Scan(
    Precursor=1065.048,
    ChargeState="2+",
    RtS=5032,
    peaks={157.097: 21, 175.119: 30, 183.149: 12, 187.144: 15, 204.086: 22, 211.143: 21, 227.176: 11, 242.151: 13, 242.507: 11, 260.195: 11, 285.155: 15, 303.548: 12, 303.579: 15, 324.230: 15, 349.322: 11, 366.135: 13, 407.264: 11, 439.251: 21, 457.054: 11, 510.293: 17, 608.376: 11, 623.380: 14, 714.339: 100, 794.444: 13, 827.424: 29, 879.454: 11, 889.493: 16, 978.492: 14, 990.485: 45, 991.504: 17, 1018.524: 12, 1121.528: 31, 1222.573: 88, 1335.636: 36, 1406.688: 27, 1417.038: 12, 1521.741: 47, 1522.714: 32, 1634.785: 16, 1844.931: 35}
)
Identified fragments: 175.119 [y1]; 714.339 [y6]; 827.424 [y7]; 990.485 [y8]; 1121.528 [y9]; 1222.573 [y10]; 1406.688 [y12]; 1634.785 [y14]; 1844.931 [y16]; 157.097 [b2]; 285.155 [b3]; 608.376 [b6]; 794.444 [b8]; 978.492 [y17-NH3++]; 183.149 [internal PL-CO]; 211.143 [internal PL]; 227.176 [internal LL]; 324.230 [internal PLL]; 439.251 [internal PLLD]; 510.293 [internal PLLDA]
Top hit: GVQPLLDAITMYLPSPEER
Match confidence: 99%
Formula: C95H153N23O30S
Calculated mass: 2128.0874 Da
Share of listed intensity explained: 63%
Source protein: Ribosome-releasing factor 2, mitochondrial (GFM2, A6QNM2)
Protein positions: 337-355
Precursor neutral mass: 2128.081 Da
Order not shown by the fragments: G1-V2, P4-L5, P14-E18

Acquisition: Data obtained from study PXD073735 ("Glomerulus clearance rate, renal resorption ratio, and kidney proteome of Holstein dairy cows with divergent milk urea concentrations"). The sample originates from Bos taurus. Recorded for this sample: strain: German Holstein; material: kidney cortex and medulla; medium: total mixed ration, 15% crude protein. Protein digestion was performed with trypsin. Instrument: Q Exactive HF.